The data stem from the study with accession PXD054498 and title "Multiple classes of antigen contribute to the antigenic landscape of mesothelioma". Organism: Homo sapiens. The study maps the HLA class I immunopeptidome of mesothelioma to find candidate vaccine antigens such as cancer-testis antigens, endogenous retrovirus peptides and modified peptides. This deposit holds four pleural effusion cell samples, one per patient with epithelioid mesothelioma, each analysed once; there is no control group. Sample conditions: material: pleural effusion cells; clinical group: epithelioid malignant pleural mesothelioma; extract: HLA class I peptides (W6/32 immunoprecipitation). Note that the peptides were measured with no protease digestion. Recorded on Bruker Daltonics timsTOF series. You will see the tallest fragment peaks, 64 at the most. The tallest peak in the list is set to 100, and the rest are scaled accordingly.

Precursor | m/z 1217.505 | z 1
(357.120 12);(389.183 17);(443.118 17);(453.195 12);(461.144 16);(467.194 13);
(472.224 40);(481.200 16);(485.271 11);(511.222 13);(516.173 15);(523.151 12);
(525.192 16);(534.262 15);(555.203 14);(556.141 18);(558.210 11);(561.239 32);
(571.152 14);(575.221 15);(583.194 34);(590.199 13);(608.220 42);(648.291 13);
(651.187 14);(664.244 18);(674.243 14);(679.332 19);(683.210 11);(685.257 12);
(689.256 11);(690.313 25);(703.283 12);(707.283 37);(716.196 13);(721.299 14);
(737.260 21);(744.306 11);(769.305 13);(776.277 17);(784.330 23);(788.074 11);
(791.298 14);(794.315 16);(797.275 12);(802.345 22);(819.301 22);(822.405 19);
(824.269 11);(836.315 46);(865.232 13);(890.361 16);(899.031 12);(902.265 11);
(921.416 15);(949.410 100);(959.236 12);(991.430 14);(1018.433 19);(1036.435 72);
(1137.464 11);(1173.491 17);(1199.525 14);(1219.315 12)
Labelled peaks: y4 511.22, b5 608.22, b6 +V 707.28, b7 +E 836.32, b8 +L 949.41, b9 +S 1036.44, b5-H2O 590.20, b6-H2O 689.26, b9-H2O 1018.43, a8 921.42, parent-H2O 1199.53, ESDE internal 461.14
Best match: FESDEVELSY (99%)
Chemical formula: C54H76N10O22
Monoisotopic mass: 1216.5136 Da
Backbone bonds with an ion: 5 of 9
Taxon: Homo sapiens